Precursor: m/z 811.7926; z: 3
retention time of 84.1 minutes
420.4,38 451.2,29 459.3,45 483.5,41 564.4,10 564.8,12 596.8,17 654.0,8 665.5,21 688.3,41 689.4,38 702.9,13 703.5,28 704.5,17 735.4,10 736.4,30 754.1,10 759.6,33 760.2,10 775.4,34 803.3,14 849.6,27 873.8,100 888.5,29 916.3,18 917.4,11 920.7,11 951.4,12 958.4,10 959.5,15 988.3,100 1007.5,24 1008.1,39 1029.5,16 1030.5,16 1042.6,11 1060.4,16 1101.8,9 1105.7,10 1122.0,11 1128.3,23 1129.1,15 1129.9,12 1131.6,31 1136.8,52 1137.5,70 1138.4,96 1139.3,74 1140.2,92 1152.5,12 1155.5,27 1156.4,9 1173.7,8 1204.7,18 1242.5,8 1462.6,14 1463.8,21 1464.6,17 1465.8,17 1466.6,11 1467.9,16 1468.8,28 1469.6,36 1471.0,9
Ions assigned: 459.3 y4; 688.3 y6 +ND; 803.3 y7 +D; 916.3 y8 +L; 1029.5 y9 +L; 564.8 y10^2 +V; 1242.5 y11 +N; 1468.8 y13 +PE; 735.4 y13^2; 951.4 y14^2 +K[TMTpro]; 420.4 b1 +[TMTpro]-D; 483.5 b3^2 +LK[TMTpro]; 702.9 b7^2; 759.6 b8^2 +L; 873.8 b10^2 +LD; 988.3 b12^2 +ND; 1173.7 b5-H2O; 1007.5 y15^2 or b13-H2O^2; 917.4 y8 iso1
What it could be: {"[TMTpro]-DLK[TMTpro]PENVLLDNDGNIR": "almost certain, 99%"}
Chemical formula: C93[13C]14H179N25[15N]4O34
Theoretical neutral mass: 2432.3520 Da
Bond coverage: 10 of 15
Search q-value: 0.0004
Protein's organism: Mus musculus
Order not shown by the fragments: P4-E5, N11-D12, G13-R16

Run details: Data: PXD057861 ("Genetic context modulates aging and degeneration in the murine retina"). Organism(s): Mus musculus. The sample: material: retina; mixed conditions: nine mouse strains at 4, 12 and 18 months, both sexes, plus pooled carrier channel. Digestion: trypsin. Tandem mass spectra were obtained on Orbitrap Eclipse by means of CID fragmentation. Low-resolution MS/MS; allow 0.5 m/z on fragment masses.